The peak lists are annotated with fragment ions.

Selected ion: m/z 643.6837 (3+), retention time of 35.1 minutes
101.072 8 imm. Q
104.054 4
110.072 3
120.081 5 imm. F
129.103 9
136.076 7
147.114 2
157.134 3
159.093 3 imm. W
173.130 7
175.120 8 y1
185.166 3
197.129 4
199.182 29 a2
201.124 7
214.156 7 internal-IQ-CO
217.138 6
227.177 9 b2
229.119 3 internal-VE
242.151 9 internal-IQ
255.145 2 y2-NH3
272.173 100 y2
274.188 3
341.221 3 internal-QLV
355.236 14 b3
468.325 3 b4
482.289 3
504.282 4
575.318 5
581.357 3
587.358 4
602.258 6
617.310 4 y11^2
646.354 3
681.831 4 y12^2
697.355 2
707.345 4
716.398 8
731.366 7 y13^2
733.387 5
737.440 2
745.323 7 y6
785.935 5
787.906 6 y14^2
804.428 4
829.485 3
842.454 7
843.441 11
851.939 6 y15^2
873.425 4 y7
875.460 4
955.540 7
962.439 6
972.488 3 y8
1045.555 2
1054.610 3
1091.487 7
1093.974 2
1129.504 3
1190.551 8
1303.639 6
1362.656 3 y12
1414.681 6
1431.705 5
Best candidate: LIQLVEGGFVKGWDDPR (prob. 99%)
Calculated mass: 1928.0156 Da
Error: +7.1 ppm
Cleavages seen: 10 of 16
Source protein: Glutamine--tRNA ligase (glnS, Q727A5)
Observed mass: 1928.029 Da
Stretches of unproven order: G7-F9, G12-D15
Another precursor seems to contribute: ISIDRAWIVAASAAGATAGK/3 at m/z 643.70, with y1 147.11, b2 201.12, y6 504.28, y7 575.32, y8 646.35, y9 733.39, y10 804.43, b7 842.45, y11 875.46, b8 955.54, b9 1054.61

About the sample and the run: Species listed for the study: Nitratidesulfovibrio vulgaris str. Hildenborough and Methanococcus maripaludis S2. Sample details: material: whole cells; medium: CCMA medium, anaerobic, 37 °C; time: stationary phase. The proteins had been digested by trypsin. The measurements used Orbitrap Exploris 480 as the mass spectrometer and HCD for fragmentation.